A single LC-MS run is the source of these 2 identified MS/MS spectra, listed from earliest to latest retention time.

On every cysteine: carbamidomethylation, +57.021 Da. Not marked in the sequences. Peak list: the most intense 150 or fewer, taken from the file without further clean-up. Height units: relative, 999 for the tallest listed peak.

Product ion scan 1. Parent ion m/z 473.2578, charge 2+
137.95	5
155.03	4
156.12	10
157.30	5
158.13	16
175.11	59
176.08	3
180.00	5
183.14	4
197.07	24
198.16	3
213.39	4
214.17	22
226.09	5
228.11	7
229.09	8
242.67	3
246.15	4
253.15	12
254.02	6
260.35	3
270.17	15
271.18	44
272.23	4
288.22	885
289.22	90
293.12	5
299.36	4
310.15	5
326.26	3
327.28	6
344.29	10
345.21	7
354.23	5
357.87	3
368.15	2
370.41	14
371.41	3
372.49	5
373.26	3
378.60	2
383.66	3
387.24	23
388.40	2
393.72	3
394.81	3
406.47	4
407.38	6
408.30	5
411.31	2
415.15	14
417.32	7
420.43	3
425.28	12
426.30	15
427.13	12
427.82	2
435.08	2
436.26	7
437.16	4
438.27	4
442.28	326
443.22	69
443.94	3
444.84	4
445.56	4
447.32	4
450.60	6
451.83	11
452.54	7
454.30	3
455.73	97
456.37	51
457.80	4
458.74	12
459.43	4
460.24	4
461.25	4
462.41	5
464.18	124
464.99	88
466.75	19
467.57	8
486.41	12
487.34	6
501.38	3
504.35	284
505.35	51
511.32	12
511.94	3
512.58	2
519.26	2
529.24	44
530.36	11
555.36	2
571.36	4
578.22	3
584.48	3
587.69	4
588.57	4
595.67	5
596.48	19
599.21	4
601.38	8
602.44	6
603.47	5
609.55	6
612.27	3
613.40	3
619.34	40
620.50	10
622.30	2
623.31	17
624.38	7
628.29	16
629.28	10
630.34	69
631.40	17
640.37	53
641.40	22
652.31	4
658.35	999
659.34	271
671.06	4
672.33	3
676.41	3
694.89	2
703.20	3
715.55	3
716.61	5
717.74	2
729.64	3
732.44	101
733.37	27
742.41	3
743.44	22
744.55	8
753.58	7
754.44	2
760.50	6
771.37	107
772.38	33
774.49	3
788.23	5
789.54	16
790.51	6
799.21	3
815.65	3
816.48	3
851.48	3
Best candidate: GRLDSELR, 90%
Intensity explained: 77%
Explained peaks: 175.11 is y1, 197.07 is b2-NH3, 214.17 is b2, 271.18 is y2-NH3, 288.22 is y2, 442.28 is b4, 443.22 is b4 isotope, 464.18 is p-H2O++, 504.35 is y4, 505.35 is y4 isotope, 529.24 is b5, 530.36 is b5 isotope, 619.34 is y5, 620.50 is y5 isotope, 630.34 is a6, 640.37 is b6-H2O, 658.35 is b6, 659.34 is b6 isotope, 732.44 is y6, 733.37 is y6 isotope, 743.44 is a7, 771.37 is b7, 772.38 is b7 isotope

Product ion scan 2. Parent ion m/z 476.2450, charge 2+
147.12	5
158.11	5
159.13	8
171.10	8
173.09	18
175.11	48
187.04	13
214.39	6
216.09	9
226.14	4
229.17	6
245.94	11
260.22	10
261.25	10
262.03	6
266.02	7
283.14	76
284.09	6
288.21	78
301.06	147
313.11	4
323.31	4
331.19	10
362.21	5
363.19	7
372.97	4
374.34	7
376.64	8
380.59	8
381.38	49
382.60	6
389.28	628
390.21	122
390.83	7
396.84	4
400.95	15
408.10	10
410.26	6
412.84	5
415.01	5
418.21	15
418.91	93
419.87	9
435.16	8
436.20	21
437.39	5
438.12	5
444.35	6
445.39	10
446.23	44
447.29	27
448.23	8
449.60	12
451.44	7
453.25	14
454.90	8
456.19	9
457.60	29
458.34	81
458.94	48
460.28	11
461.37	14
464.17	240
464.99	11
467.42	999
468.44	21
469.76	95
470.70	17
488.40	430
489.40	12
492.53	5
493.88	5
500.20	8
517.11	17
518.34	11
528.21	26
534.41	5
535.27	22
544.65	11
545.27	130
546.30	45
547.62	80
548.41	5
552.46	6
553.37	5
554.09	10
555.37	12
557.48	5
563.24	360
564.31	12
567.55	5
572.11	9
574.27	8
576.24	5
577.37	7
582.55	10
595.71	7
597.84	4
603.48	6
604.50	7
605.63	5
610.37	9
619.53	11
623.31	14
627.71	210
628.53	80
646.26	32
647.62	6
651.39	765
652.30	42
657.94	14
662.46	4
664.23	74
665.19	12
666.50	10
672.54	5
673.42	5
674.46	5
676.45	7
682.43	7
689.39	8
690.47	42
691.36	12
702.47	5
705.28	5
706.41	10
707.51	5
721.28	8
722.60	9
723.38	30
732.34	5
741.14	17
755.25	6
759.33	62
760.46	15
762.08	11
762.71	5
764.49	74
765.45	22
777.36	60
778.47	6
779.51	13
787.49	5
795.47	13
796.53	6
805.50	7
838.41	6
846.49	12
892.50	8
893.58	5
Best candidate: DGQYVTLR, 98%
Intensity explained: 71%
Explained peaks: 175.11 is y1, 283.14 is b3-H2O, 288.21 is y2, 301.06 is b3, 389.28 is y3, 390.21 is y3 isotope, 418.91 is y7++, 436.20 is a4, 446.23 is b4-H2O, 464.17 is b4, 464.99 is b4 isotope, 467.42 is p-H2O++, 488.40 is y4, 489.40 is y4 isotope, 535.27 is a5, 545.27 is b5-H2O, 563.24 is b5, 564.31 is b5 isotope, 646.26 is b6-H2O, 651.39 is y5, 652.30 is y5 isotope, 664.23 is b6, 665.19 is b6 isotope, 759.33 is b7-H2O, 760.46 is b7-H2O isotope, 777.36 is b7, 778.47 is b7 isotope

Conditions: The proteins were cleaved with trypsin. Fragmentation by CID; spectra measured on LTQ Orbitrap. MS2 resolution: low (0.5 m/z tolerance).